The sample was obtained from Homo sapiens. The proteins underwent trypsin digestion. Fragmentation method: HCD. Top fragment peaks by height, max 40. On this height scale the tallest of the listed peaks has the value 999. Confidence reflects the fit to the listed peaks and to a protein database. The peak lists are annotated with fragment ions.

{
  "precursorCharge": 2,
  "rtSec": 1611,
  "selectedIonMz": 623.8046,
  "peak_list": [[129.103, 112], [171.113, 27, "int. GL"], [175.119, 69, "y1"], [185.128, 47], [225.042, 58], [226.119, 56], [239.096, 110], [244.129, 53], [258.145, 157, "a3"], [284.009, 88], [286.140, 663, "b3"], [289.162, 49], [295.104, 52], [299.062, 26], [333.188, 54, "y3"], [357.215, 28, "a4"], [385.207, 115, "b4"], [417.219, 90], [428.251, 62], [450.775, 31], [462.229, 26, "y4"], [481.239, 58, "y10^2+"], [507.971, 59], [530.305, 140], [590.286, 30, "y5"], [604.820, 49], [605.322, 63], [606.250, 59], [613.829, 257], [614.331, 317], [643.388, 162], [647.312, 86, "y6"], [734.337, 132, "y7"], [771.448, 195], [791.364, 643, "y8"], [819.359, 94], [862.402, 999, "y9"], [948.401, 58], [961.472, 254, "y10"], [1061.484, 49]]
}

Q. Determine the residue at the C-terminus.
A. Arginine, symbol R.

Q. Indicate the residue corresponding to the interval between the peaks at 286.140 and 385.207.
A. A gap of 99.067 fits valine (V), residue mass 99.068.

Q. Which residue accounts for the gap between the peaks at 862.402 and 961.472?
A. It works out to 99.070, which fits valine (V) (residue mass 99.068).

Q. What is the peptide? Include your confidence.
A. DGLVAGSGQEGTR
Reliability: very high